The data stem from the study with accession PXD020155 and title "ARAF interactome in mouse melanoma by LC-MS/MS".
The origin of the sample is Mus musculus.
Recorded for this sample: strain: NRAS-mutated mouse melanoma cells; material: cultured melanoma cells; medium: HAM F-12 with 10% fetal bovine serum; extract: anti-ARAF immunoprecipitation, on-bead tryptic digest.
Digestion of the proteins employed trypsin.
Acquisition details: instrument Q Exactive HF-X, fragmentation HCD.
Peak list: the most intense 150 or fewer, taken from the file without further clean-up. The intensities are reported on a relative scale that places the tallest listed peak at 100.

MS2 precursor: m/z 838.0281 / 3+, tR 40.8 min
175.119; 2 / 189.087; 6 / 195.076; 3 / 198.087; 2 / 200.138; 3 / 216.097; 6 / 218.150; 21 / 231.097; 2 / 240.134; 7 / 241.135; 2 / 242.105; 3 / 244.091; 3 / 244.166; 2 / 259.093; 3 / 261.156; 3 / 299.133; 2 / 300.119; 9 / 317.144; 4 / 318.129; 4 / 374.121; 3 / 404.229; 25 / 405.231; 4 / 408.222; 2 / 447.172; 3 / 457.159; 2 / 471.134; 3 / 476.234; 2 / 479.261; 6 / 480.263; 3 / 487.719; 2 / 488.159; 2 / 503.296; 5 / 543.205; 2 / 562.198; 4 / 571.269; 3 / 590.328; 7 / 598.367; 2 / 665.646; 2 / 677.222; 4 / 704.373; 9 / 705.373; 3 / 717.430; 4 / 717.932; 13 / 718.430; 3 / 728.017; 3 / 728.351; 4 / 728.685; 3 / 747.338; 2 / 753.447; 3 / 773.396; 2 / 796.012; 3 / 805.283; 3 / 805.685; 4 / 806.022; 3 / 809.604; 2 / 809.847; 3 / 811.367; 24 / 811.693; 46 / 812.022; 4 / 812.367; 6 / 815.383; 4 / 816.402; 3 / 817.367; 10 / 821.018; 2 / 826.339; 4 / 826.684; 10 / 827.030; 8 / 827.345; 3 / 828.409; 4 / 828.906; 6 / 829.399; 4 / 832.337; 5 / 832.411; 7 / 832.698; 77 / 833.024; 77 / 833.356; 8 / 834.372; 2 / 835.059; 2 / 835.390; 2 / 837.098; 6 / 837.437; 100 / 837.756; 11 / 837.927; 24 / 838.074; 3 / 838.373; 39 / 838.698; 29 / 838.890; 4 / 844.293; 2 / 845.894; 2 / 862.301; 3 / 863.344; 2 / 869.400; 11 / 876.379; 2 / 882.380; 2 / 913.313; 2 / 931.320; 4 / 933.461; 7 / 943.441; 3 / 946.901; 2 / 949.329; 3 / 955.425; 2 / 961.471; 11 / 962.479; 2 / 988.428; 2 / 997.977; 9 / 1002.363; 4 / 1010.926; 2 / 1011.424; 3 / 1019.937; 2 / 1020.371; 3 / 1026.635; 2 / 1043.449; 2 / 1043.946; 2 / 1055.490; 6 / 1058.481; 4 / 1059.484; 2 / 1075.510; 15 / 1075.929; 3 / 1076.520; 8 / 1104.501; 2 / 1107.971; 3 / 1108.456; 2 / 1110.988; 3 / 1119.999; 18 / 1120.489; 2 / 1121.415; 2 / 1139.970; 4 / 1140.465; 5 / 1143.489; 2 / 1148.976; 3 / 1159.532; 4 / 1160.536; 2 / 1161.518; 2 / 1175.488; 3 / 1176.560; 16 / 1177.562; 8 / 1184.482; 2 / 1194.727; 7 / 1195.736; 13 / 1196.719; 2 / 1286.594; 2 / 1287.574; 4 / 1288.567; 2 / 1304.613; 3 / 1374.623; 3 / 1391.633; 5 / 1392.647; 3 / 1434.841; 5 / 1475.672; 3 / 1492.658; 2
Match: STEEDDQGSATSQTNEQNSVWAK
Posterior probability: 99%
Elemental formula: C100H154N30O46; Error: -0.3 ppm; Backbone bonds with an ion: 19 of 22; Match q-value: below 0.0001; Protein match: Trinucleotide repeat-containing gene 6A protein (Tnrc6a, Q3UHK8); Position in protein: 628-650; Observed mass: 2511.062 Da
Peaks accounted for: 189.087 -> b2, 198.087 -> internal GSA-18, 200.138 -> y2-18, 216.097 -> internal GSA, 218.150 -> y2, 299.133 -> internal TSQ-18, 300.119 -> b3-18, 317.144 -> internal TSQ, 318.129 -> b3, 374.121 -> internal EED, 404.229 -> y3, 405.231 -> y3 13C, 447.172 -> b4, 488.159 -> internal EDDQ, 503.296 -> y4, 562.198 -> b5, 590.328 -> y5, 677.222 -> b6, 704.373 -> y6, 705.373 -> y6 13C, 805.283 -> b7, 817.367 -> y15-17^2, 844.293 -> b8-18, 845.894 -> y16-17^2, 862.301 -> b8, 931.320 -> b9-18, 949.329 -> b9, 961.471 -> y8, 962.479 -> y8 13C, 1002.363 -> b10-18, 1020.371 -> b10, 1058.481 -> y9-17, 1059.484 -> y9-17 13C, 1075.510 -> y9, 1076.520 -> y9 13C, 1121.415 -> b11, 1159.532 -> y10-17, 1160.536 -> y10-17 13C, 1176.560 -> y10, 1177.562 -> y10 13C, 1286.594 -> y11-18, 1304.613 -> y11, 1374.623 -> y12-17, 1391.633 -> y12, 1392.647 -> y12 13C, 1475.672 -> y13-17